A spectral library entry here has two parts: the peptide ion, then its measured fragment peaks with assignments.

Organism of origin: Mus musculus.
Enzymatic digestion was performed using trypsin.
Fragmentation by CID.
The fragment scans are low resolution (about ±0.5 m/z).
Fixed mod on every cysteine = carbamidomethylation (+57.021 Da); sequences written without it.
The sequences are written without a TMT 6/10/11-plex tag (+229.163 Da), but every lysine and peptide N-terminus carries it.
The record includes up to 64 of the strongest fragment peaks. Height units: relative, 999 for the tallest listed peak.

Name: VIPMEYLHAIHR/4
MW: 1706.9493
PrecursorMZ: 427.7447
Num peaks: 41
207.73 23
270.30 411 b3++
317.36 16
321.85 16
329.26 105 b1+
330.22 16
335.80 25
341.02 72
347.00 26 y8+++
358.14 37
373.85 60 y6++
386.34 33
400.20 66
400.97 12
407.00 56
410.03 21
413.78 20
415.73 37
417.02 90 y10-H2O+++
418.98 23
421.78 17
423.00 686 y10+++
423.76 25
441.18 22
442.29 657 b2+
443.35 78 b2+ isotope
455.37 311 y7++
456.57 17
496.28 18
511.05 110 y8-H2O++
519.89 999 y8++
546.95 13
567.35 14
585.45 365 y9++
633.91 337 y10++
635.07 11
670.22 53 b4+
671.23 11 b4+ isotope
706.25 16
707.24 49
799.33 12
P(correct): 99%

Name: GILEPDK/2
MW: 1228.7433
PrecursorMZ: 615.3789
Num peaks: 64
230.18 147
287.16 97 b1+
343.16 50
372.21 102 a2+
376.20 999 y1+
376.98 59
400.21 217 b2+
485.14 65 a3+
491.18 33 y2+
502.25 110
513.21 250 b3+
516.11 33
524.37 37
536.70 33
550.16 37
562.14 61
563.09 36
565.65 30
571.35 30
573.10 48
580.42 149
582.26 59
583.05 117
585.01 33
587.08 140
588.19 846 y3+
589.15 130 y3+ isotope
594.00 156
594.85 132
596.98 52
597.81 125
599.19 49
600.13 74
601.03 32
603.20 98
604.75 65
606.46 245 precursor-H2O++
607.75 46
609.16 81
642.25 843 b4+
643.16 123 b4+ isotope
675.35 36
679.85 52
688.24 47
699.23 66 y4-H2O+
703.73 40
717.20 150 y4+
725.94 33
757.18 32
827.32 28
830.26 263 y5+
831.32 32 y5+ isotope
844.11 29
853.55 58
854.28 881 b6+
855.28 112 b6+ isotope
872.29 77
887.19 104
943.30 28 y6+
1000.32 59
1071.30 109
1072.59 211
1074.31 129
1075.43 117
P(correct): 99%

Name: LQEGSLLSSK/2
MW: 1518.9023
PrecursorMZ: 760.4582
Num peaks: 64
230.10 62
315.26 57
343.11 155 b1+
376.22 67 y1+
463.12 56 y2+
471.18 100 b2+
550.23 223 y3+
600.13 267 b3+
647.23 87
657.20 76 b4+
663.16 126 y4+
664.17 51 y4+ isotope
665.98 65
679.31 208
687.59 49
694.48 50
708.09 586
714.35 60
716.30 71 a5+
718.28 192
719.24 171
723.82 97
725.42 985
727.71 102
729.72 995
733.39 148
734.00 426
734.83 64
736.21 63
737.44 99
739.03 410
739.83 117
740.62 170
742.45 280
743.91 683 b5+
745.30 140
746.59 51
747.25 51
749.98 62
751.44 999 precursor-H2O++
754.06 57
771.75 74
776.13 86 y5+
776.88 54
826.08 57
826.97 60
844.13 54
853.27 89
857.10 122 b6+
862.93 58
920.34 216 y7+
970.25 156 b7+
1049.19 83 y8+
1057.14 89
1144.36 50 b9+
1160.34 55 y9-NH3+
1177.45 176 y9+
1178.35 64 y9+ isotope
1290.51 75
1361.46 114
1362.51 145
1363.44 72
1364.50 144
1365.54 179
P(correct): 99%